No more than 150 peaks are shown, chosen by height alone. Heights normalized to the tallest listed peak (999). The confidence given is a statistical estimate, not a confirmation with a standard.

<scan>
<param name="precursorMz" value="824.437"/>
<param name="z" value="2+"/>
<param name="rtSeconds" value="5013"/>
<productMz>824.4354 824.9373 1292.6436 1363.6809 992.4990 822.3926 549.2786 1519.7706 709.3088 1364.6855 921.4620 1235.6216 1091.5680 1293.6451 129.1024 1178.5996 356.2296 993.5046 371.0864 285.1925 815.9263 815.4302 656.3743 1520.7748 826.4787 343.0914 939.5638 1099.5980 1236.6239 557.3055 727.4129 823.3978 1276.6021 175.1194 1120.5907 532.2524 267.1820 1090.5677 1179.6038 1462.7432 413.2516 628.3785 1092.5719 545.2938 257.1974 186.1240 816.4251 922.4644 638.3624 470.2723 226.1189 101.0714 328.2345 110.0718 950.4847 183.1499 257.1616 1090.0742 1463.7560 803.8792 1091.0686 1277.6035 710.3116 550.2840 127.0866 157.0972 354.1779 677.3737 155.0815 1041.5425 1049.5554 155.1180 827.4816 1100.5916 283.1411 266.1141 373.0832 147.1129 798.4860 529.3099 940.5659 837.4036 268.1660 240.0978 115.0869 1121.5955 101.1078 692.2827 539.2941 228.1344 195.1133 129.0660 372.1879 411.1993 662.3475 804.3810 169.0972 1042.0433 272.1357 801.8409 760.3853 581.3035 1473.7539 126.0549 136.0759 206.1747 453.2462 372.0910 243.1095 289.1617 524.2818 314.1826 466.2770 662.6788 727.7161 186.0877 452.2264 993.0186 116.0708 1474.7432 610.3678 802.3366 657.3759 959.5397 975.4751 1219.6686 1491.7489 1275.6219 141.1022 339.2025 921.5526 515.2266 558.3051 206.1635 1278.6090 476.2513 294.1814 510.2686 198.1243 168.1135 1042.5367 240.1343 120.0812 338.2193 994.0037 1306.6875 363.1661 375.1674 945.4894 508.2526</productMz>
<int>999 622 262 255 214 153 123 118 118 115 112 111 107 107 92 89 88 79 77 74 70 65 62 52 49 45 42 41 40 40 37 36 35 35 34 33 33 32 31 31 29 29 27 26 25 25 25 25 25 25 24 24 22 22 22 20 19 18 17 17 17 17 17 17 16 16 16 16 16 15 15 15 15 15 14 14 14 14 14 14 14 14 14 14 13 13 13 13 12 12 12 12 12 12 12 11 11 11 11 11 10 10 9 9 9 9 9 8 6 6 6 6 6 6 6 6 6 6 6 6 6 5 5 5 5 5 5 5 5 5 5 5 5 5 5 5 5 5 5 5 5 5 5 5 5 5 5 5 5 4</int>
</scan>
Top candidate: KGVAGGSVAVLC(cam)PYNR [99%]
Molecular formula: C71H118N22O21S | Calculated mass: 1646.8563 Da | Intensity explained: 85% | Cleavages seen: 15 of 15 | Source protein: Polymeric immunoglobulin receptor (PIGR, P01833) | Position in protein: 360-375 | Taxon: Homo sapiens | Stretches of unproven order: none
Assigned peaks:
internal AG-CO	101.0714
a1	101.1078
internal AG	129.0660
internal GV-CO	129.1024
Imm-Y	136.0759
internal GV	157.0972
b2-H2O	168.1135
b2-NH3	169.0972
y1	175.1194
internal AGG	186.0877
b2	186.1240
internal GVA	228.1344
a3	257.1974
b3-H2O	267.1820
b3-NH3	268.1660
y2-NH3	272.1357
b3	285.1925
y2	289.1617
a4	328.2345
b4-H2O	338.2193
b4-NH3	339.2025
b4	356.2296
internal PYN	375.1674
b5	413.2516
y3	452.2264
b6-NH3	453.2462
b6	470.2723
a7	529.3099
y4-NH3	532.2524
b7-H2O	539.2941
y4	549.2786
y4 isotope	550.2840
b7	557.3055
b7 isotope	558.3051
a8	628.3785
b8-H2O	638.3624
b8	656.3743
b8 isotope	657.3759
y5-NH3	692.2827
y5	709.3088
y5 isotope	710.3116
b9	727.4129
y15^2	760.3853
a10	798.4860
p-H2O^2	815.4302
p-H2O^2 isotope	815.9263
p-H2O^2 2nd isotope	816.4251
y6	822.3926
y6 isotope	823.3978
p^2	824.4354
p^2 isotope	824.9373
b10	826.4787
b10 isotope	827.4816
y7	921.4620
b11-H2O	921.5526
y7 isotope	922.4644
b11	939.5638
b11 isotope	940.5659
y8-NH3	975.4751
y8	992.4990
y8 isotope	993.5046
y9	1091.5680
y9 isotope	1092.5719
b12	1099.5980
y10	1178.5996
y10 isotope	1179.6038
y11	1235.6216
y11 isotope	1236.6239
y12-NH3	1275.6219
y12	1292.6436
y12 isotope	1293.6451
y13	1363.6809
y13 isotope	1364.6855
y14	1462.7432
y14 isotope	1463.7560
b15	1473.7539
y15	1519.7706
y15 isotope	1520.7748

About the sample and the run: The specimen is from Homo sapiens. Conditions of this sample: material: stimulated saliva; extract: LysC and trypsin digest; method: nano-LC C18 reversed phase, Q Exactive HF, top12 DDA HCD. Fragmentation mode: HCD.